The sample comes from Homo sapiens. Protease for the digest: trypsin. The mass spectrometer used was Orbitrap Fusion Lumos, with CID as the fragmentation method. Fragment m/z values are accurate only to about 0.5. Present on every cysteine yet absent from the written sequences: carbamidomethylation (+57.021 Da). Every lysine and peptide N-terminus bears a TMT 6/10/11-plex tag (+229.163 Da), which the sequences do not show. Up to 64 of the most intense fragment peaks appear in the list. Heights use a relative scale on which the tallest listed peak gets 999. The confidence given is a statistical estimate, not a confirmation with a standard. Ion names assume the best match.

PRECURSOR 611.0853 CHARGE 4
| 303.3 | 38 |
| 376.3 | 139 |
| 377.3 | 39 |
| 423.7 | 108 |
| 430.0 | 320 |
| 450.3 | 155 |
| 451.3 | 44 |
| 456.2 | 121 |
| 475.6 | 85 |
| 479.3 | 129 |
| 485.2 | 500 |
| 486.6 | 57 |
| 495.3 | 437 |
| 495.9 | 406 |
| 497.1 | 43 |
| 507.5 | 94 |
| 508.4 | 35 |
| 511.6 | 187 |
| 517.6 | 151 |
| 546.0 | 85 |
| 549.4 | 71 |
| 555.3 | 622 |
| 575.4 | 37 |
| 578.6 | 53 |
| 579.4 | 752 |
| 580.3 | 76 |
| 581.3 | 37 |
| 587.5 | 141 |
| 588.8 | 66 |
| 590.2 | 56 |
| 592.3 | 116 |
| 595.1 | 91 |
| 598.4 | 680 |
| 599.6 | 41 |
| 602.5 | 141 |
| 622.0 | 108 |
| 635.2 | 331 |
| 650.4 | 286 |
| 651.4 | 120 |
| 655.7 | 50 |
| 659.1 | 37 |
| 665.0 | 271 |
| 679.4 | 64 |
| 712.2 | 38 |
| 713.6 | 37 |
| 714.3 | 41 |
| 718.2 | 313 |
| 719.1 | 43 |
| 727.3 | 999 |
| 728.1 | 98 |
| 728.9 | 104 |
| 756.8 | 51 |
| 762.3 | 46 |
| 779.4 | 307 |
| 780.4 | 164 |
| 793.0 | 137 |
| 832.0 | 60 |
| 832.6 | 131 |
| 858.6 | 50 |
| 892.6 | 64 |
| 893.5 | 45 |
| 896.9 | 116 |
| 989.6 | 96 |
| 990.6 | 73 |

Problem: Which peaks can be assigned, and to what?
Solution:
303.3  y2 +QR
450.3  y3 +F
579.4  y4 +E
650.4  y5 +A
779.4  y6 +E
892.6  y7 +L
989.6  y8 +P
495.3  y8²⁺
858.6  b3 +KRD
430.0  b3²⁺
635.2  b7²⁺
456.2  b8³⁺ +P
727.3  b9²⁺ +S
485.2  b9³⁺
517.6  b10³⁺ +P
832.0  b11²⁺ +L
555.3  b11³⁺
896.9  b12²⁺ +E
598.4  b12³⁺
622.0  b13³⁺ +A
665.0  b14³⁺ +E
587.5  y10²⁺ or b1
451.3  y3 iso1
580.3  y4 iso1
651.4  y5 iso1
780.4  y6 iso1
893.5  y7 iso1
990.6  y8 iso1

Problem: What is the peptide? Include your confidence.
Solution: KRDPPSEPSPLEAEFQR - 0.99